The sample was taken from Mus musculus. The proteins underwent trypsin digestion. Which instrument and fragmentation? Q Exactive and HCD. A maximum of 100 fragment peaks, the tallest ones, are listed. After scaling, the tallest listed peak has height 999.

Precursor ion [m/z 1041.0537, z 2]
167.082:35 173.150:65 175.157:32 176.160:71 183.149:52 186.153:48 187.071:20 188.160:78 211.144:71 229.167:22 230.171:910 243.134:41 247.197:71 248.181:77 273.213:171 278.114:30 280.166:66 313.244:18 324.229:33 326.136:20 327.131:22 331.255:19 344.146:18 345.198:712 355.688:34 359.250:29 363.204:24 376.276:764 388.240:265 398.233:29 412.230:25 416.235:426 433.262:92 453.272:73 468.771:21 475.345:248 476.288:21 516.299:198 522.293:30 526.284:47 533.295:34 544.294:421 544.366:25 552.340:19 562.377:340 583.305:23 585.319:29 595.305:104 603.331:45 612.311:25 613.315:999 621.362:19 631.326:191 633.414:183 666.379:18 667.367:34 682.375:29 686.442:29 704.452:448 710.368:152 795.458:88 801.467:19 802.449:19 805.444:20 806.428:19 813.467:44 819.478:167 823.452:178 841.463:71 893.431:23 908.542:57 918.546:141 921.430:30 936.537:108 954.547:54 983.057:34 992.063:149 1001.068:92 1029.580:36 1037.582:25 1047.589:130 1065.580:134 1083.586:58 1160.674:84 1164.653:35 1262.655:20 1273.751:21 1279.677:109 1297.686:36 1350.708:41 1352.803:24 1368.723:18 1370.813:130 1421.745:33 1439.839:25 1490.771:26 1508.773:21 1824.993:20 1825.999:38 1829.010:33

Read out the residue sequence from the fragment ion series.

The neutral mass of the precursor (m/z 1041.0537, 2+) is 2080.093 Da.

Beginning at water plus a proton (19.018), read the y ions from the C-terminus:
y1 376.276: +357.258 = K(+229.16)
y2 475.345: +99.069 = V
y3 562.377: +87.032 = S
y4 633.414: +71.037 = A
y5 704.452: +71.038 = A
y6 819.478: +115.026 = D
y7 918.546: +99.068 = V
y8 1047.589: +129.043 = E
y9 1160.674: +113.085 = L/I
y10 1273.751: +113.077 = L/I
y11 1370.813: +97.062 = P
MH+ - last y ion: 710.29 = an unread stretch

b-ion series, N-terminus onward, starting at 1.007 (a proton):
b1 345.198: +344.191 = D with the terminal +229.16
b2 416.235: +71.037 = A
b3 544.294: +128.059 = Q
b? 921.430: +377.136 = an unread stretch

Joining the ladders at b 544.294 and y 1370.813: 167.00 = S(+79.97)

The assignment is (tmt)-DAQS(ph)PLLEVDAASVK(tmt), and calculation gives its mass as 2080.086 Da. Note that the steps do not separate L from I.

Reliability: 99%
Peaks accounted for: b4-H3PO4 at 613.315, intact tag at 230.171, y1 at 376.276, b1 at 345.198, y5 at 704.452, b2 at 416.235, b3 at 544.294, y3 at 562.377, a2 at 388.240, y2 at 475.345, a3 at 516.299, y4 at 633.414, b6-H3PO4 at 823.452, y6 at 819.478, b5-H3PO4 at 710.368, prec-H3PO4++ at 992.063, y7 at 918.546, b8-H3PO4 at 1065.580, y11 at 1370.813, y8 at 1047.589, b10-H3PO4 at 1279.677, b7-H3PO4 at 936.537, y9 at 1160.674, PLLE internal at 453.272, PL internal at 211.144, PL-CO internal at 183.149, b3-H2O at 526.284, b11-H3PO4 at 1350.708, LE internal at 243.134, y8-H2O at 1029.580, b9-H3PO4 at 1164.653, PLLEVD internal at 667.367, b12-H3PO4 at 1421.745, PLL internal at 324.229, b6 at 921.430, y1-NH3 at 359.250, y5-H2O at 686.442, y3-H2O at 544.366, y12-H3PO4 at 1439.839, y11-H2O at 1352.803, a6 at 893.431, y10 at 1273.751, b13-H3PO4 at 1508.773, DA internal at 187.071, EVD-H2O internal at 326.136, PLLEV internal at 552.340, y6-NH3 at 802.449, y6-H2O at 801.467, EVD internal at 344.146